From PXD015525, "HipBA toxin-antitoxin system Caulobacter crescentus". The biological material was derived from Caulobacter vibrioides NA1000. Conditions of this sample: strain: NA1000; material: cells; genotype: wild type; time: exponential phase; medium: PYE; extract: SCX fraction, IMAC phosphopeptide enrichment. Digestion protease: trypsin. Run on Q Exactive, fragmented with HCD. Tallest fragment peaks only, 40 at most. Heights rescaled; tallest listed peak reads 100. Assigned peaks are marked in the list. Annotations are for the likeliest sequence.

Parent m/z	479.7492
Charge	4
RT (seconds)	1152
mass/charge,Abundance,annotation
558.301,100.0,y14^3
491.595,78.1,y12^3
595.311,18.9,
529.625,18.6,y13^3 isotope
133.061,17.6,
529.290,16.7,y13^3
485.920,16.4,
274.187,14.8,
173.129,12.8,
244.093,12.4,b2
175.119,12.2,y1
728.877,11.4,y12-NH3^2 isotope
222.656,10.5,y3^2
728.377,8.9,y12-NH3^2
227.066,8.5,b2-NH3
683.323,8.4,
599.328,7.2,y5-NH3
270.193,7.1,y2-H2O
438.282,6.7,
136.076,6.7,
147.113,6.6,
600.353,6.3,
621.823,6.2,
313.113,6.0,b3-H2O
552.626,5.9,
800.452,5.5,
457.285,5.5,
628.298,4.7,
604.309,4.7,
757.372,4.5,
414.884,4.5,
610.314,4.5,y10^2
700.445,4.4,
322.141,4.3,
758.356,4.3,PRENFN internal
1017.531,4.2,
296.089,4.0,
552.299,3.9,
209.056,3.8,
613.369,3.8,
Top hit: DQSIPRENFNVGDRIR, probability 90%
Elemental formula: C80H130N28O27 | Calculated mass: 1914.9660 Da | Mass error: +0.9 ppm | Backbone bonds with an ion: 6 of 15 | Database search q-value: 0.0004 | From protein: Transcription termination/antitermination protein NusA (nusA, A0A0H3C3M7) | Order not shown by the fragments: D1-Q2, P5-R6, E7-D13, R14-I15